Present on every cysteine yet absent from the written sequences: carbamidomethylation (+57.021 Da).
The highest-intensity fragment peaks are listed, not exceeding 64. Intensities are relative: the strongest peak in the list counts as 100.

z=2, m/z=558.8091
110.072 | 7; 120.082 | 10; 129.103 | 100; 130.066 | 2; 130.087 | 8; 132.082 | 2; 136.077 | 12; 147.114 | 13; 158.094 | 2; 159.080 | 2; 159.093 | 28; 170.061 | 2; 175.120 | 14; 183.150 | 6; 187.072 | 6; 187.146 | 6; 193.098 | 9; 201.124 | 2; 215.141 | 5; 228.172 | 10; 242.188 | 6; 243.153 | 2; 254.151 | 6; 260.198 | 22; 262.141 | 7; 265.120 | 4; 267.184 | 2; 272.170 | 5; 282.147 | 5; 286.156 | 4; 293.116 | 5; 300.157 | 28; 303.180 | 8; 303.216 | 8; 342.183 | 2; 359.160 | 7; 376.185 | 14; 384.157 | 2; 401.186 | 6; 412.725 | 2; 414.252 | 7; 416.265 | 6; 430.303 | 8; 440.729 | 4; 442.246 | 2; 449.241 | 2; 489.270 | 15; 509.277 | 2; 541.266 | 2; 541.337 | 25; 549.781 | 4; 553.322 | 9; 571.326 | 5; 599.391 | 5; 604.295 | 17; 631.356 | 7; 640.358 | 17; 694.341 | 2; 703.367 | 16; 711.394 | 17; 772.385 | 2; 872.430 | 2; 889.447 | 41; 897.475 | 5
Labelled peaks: y1-H2O (129.103); y7 (889.447); imm W (159.093); y5 (604.295); y6 (703.367); y4 (489.270); y3 (376.185); y1 (147.114); b2 (228.172); y1-NH3 (130.087); b3 (414.252); y3-NH3 (359.160); y2 (262.141); int(WVD) (401.186); y8(2+) (509.277)
Interpretation: VKWVDINDK
Conf.: 0.99
Calculated monoisotopic mass: 1115.5975 Da; Share of listed intensity explained: 47%; Cleavages seen: 8 of 8; Protein's organism: Homo sapiens; Neutral mass: 1115.604 Da

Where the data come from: The sample was obtained from Homo sapiens. Proteolysis: trypsin. The peptide ions were fragmented by HCD.